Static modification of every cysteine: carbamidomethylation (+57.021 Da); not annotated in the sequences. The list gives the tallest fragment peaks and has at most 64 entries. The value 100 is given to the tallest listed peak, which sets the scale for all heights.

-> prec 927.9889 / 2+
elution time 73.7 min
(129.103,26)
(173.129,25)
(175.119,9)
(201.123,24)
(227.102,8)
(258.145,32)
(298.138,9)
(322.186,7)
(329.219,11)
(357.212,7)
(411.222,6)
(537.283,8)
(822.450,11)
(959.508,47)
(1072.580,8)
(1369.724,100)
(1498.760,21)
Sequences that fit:
  SLGVEPEAIHTALQSFR [0.99]
PTMs: none | Theoretical neutral mass: 1853.9636 Da | Mass error: -0.2 ppm | Share of listed intensity explained: 93% | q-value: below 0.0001 | Order taken from the database: S1-L2, P6-A8, T11-L13, Q14-S15
What each peak is: [(175.119, "y1"), (322.186, "y2"), (537.283, "y4"), (822.450, "y7"), (959.508, "y8"), (1072.580, "y9"), (1369.724, "y12"), (1498.760, "y13"), (201.123, "b2"), (258.145, "b3"), (357.212, "b4"), (173.129, "a2"), (329.219, "a4"), (227.102, "int. EP"), (298.138, "int. PEA"), (411.222, "int. PEAI")]

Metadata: The specimen is from Microbacterium sp. Experimental condition: strain: HG3. Proteolytic enzyme: trypsin. Instrument used: Q Exactive HF.